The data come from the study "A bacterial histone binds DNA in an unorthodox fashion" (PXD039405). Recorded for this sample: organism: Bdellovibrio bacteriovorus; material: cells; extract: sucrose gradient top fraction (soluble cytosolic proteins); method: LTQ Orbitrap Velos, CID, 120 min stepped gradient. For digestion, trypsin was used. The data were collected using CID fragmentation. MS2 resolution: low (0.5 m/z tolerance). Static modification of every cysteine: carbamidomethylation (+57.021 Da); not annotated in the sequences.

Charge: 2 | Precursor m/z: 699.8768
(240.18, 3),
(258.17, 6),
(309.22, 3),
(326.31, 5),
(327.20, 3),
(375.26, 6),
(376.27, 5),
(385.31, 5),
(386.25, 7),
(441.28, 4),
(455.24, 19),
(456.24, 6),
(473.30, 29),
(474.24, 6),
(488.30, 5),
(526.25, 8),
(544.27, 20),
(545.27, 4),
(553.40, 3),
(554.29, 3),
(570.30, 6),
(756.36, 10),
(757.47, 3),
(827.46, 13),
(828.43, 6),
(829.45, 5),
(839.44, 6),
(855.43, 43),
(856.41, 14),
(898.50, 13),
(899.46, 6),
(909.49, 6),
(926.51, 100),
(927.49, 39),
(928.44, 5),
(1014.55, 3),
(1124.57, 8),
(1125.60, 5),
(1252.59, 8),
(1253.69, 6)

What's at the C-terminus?
Lysine [K].

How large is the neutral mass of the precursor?
(m/z − 1.00728) × 2 = 1397.739 Da.

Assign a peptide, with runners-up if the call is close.
RVEGQWVAPTQK
Confidence: 99%
Next best: -

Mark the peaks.
  473.30 y4
  544.27 y5
  1014.55 y9
  385.31 b3
  570.30 b5
  756.36 b6
  855.43 b7
  926.51 b8
  1124.57 b10
  1252.59 b11
  258.17 y2-NH3
  455.24 y4-H2O
  526.25 y5-H2O
  553.40 b5-NH3
  909.49 b8-NH3
  827.46 a7
  898.50 a8
  474.24 y4 isotope
  545.27 y5 isotope
  757.47 b6 isotope
  856.41 b7 isotope
  927.49 b8 isotope
  1253.69 b11 isotope

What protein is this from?
DUF4340 domain-containing protein (Bd1026, Q6MP40, Bdellovibrio bacteriovorus), residues 201 to 212.

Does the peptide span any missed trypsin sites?
Yes, 1: after R1.

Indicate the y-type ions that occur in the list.
y4, y5 and y9.